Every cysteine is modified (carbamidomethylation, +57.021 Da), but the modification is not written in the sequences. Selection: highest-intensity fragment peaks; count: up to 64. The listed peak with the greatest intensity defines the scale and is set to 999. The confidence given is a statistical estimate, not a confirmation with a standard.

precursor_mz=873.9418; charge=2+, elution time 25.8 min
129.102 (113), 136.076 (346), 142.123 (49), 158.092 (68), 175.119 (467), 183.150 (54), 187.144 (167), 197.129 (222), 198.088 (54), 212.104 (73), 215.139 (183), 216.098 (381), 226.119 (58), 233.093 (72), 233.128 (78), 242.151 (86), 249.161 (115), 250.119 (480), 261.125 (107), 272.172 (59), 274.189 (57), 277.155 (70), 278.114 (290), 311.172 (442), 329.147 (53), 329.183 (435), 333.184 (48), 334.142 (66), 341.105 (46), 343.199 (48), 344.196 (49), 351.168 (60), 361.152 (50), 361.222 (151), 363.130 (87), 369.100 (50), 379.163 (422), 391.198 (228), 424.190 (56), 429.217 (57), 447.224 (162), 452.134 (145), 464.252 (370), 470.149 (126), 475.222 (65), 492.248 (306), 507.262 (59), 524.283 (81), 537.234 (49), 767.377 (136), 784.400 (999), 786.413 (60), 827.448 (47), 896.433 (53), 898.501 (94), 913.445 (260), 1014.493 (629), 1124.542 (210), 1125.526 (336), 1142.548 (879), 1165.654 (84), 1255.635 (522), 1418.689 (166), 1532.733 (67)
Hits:
1. ITNYIQTEPYYSVR - 99%
Formula: C80H119N19O25
Backbone bonds with an ion: 11 of 13
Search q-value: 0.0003
Protein's organism: Nitrospira moscoviensis
Measured neutral mass: 1745.869 Da
Residues the ladder does not order: I1-T2, P9-Y10
What each peak is: 136.076 -> immonium Y | 158.092 -> y1-NH3 | 175.119 -> y1 | 187.144 -> a2 | 197.129 -> b2-H2O | 198.088 -> internal TN-H2O | 215.139 -> b2 | 216.098 -> internal TN | 233.128 -> internal PY-CO | 242.151 -> internal IQ | 249.161 -> internal YI-CO | 250.119 -> internal NY-CO | 261.125 -> internal PY | 274.189 -> y2 | 277.155 -> internal YI | 278.114 -> internal NY | 311.172 -> b3-H2O | 329.183 -> b3 | 343.199 -> internal IQT | 344.196 -> y3-NH3 | 361.152 -> internal TNY-H2O | 361.222 -> y3 | 379.163 -> internal TNY | 391.198 -> internal NYI | 424.190 -> internal PYY | 464.252 -> a4 | 475.222 -> b4-NH3 | 492.248 -> b4 | 507.262 -> y4-NH3 | 524.283 -> y4 | 767.377 -> y6-NH3 | 784.400 -> y6 | 913.445 -> y7 | 1014.493 -> y8 | 1124.542 -> y9-H2O | 1125.526 -> y9-NH3 | 1142.548 -> y9 | 1255.635 -> y10 | 1418.689 -> y11 | 1532.733 -> y12

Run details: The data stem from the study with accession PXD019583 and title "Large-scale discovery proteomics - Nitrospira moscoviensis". Sample from Nitrospira moscoviensis. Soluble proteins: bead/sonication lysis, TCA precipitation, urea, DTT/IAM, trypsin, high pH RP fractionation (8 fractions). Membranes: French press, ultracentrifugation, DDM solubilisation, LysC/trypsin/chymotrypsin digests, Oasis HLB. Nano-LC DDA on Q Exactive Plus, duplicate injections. The protease used was trypsin.